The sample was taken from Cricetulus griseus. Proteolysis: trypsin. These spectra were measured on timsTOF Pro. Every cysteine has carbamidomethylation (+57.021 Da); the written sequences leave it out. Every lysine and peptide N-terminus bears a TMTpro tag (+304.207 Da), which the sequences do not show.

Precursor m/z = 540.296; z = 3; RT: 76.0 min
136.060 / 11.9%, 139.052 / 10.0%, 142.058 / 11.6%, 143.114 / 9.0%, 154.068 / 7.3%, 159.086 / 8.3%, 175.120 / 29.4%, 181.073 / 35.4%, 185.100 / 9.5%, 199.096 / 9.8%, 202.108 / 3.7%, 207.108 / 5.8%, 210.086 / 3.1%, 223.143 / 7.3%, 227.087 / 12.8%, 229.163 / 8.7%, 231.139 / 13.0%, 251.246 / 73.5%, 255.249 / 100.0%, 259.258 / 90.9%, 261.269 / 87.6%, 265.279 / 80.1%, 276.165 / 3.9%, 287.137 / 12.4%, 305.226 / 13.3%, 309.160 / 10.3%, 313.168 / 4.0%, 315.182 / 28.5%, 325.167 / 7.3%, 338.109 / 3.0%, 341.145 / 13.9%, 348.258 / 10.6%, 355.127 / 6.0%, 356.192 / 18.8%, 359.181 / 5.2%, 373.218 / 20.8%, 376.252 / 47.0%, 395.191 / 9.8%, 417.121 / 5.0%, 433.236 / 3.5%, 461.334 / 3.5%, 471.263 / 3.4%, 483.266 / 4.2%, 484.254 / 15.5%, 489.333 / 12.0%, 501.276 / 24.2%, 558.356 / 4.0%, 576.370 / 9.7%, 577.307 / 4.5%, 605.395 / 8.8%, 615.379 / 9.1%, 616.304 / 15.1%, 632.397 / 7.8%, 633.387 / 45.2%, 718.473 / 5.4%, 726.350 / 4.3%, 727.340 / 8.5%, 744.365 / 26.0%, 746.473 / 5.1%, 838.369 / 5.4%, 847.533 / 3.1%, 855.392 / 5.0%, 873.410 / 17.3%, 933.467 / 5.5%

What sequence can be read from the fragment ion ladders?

Precursor m/z 540.296, charge 3+, neutral mass 1617.866 Da.

The y ladder begins at 19.018 (water plus a proton) and is read from the C-terminus:
y1 175.120: +156.102 = R
y2 276.165: +101.045 = T
y3 373.218: +97.053 = P
y4 501.276: +128.058 = Q
y5 616.304: +115.028 = D
y6 744.365: +128.061 = Q
y7 873.410: +129.045 = E
MH+ exceeds the last y ion by 745.46, corresponding to an unresolved gap

In the b series, reading runs from the N-terminus and begins at a proton (1.007):
b1 376.252: +375.245 = A with the terminal +304.21
b2 489.333: +113.081 = L/I
b3 576.370: +87.037 = S
b4 633.387: +57.017 = G
b5 746.473: +113.086 = L/I

The peptide AISGLEQDQPTR is the match, with a theoretical mass of 1617.865 Da. Telling L from I takes more than these masses.

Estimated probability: 99%
Peaks accounted for: 175.120 y1, 276.165 y2, 341.145 int. DQP, 348.258 a1, 356.192 y3-NH3, 373.218 y3, 376.252 b1, 461.334 a2, 483.266 y4-H2O, 484.254 y4-NH3, 489.333 b2, 501.276 y4, 558.356 b3-H2O, 576.370 b3, 605.395 a4, 615.379 b4-H2O, 616.304 y5, 633.387 b4, 718.473 a5, 726.350 y6-H2O, 727.340 y6-NH3, 744.365 y6, 746.473 b5, 855.392 y7-H2O, 873.410 y7